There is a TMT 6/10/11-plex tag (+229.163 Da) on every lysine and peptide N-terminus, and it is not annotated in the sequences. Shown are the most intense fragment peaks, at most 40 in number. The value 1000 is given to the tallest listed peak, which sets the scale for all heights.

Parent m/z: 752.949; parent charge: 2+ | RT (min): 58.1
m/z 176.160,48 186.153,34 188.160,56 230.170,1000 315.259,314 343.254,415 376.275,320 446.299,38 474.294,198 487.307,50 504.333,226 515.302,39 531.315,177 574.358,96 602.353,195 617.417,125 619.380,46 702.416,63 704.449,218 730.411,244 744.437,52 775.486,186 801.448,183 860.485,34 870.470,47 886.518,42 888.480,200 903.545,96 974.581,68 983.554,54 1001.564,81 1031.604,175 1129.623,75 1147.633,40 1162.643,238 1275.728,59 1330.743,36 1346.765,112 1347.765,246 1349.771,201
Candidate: IMGAQASLQK
Probability correct: 99%
Molecular formula: C60[13C]8H119N15[15N]2O18S
Bonds covered: 9 of 9
Source protein: Dynactin subunit 1 (DCTN1-p150, P13496)
Residues: 277-286
Organism: Drosophila melanogaster
Neutral mass: 1503.883 Da
Peak annotations: y1 at 376.28, y2 at 504.33, y3 at 617.42, y4 at 704.45, y5 at 775.49, y6 at 903.55, y7 at 974.58, y8 at 1031.60, y9 at 1162.64, b1 at 343.25, b2 at 474.29, b3 at 531.32, b4 at 602.35, b5 at 730.41, b6 at 801.45, b7 at 888.48, b8 at 1001.56, b9 at 1129.62, y2-NH3 at 487.31, y6-NH3 at 886.52, b7-H2O at 870.47, b8-H2O at 983.55, a1 at 315.26, a2 at 446.30, a4 at 574.36, a5 at 702.42, a7 at 860.49, precursor-NH3^2 at 744.44, cleaved tag at 230.17

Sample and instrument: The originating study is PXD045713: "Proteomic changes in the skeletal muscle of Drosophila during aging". The sample was sourced from Drosophila melanogaster. Experimental condition: run type: fraction series; strain: w1118; material: thorax (skeletal muscle), male; mixed conditions: age 1 week and 8 weeks; fraction: 8. Digestion protease: trypsin. Instrument used: Orbitrap Fusion. Fragmentation used: HCD.